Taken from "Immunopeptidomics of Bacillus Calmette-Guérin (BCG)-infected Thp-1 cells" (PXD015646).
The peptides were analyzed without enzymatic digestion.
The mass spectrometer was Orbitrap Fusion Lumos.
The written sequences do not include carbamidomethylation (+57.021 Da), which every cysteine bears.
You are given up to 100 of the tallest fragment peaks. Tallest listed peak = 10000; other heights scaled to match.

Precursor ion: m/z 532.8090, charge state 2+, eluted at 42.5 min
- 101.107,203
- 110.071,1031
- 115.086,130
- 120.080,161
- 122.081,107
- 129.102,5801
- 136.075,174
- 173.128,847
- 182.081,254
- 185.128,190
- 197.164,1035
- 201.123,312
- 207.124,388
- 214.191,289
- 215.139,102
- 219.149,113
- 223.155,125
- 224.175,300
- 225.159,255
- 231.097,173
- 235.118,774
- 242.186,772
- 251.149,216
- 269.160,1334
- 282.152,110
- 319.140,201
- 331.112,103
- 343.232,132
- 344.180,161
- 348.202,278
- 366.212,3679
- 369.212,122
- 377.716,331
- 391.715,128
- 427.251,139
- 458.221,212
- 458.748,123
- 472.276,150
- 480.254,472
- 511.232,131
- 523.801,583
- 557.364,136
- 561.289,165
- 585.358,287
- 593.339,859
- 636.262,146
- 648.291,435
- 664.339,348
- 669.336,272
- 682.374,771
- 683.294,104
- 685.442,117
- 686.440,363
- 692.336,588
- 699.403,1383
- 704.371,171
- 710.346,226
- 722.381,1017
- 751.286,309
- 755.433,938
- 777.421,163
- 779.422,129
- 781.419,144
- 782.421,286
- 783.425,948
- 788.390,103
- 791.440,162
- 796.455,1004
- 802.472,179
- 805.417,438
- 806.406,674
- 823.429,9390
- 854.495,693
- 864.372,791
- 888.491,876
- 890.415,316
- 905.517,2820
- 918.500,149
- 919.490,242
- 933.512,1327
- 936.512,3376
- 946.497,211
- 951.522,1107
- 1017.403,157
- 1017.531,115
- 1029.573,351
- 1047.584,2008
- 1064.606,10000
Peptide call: KITELNPHL (99%)
PTMs: none
Elemental formula: C48H81N13O14
Precursor error: +0.8 ppm
Share of listed intensity explained: 66%
Bond coverage: 8 of 8
Fragment assignments: {"parent+": 1064.606, "y7+": 823.429, "y3+": 366.212, "y8+": 936.512, "a8+": 905.517, "b6+": 699.403, "y2+": 269.160, "b8+": 933.512, "H immonium": 110.071, "y6+": 722.381, "b7+": 796.455, "y5+": 593.339, "int PH": 235.118, "b2+": 242.186, "b6-NH3+": 682.374, "y7-NH3+": 806.406, "parent-H2O++": 523.801, "y4+": 480.254, "y7-H2O+": 805.417, "int PH-CO": 207.124, "b2-H2O+": 224.175, "a2+": 214.191, "b5+": 585.358, "y3-H2O+": 348.202, "b2-NH3+": 225.159, "y8-NH3+": 919.490, "y2-H2O+": 251.149, "int TELN": 458.221, "a1+": 101.107, "int TE": 231.097, "y6-H2O+": 704.371, "int ITE": 344.180, "b4+": 472.276, "y8-H2O+": 918.500, "a5+": 557.364, "b3+": 343.232, "b7-NH3+": 779.422, "b8-NH3++": 458.748, "int IT": 215.139}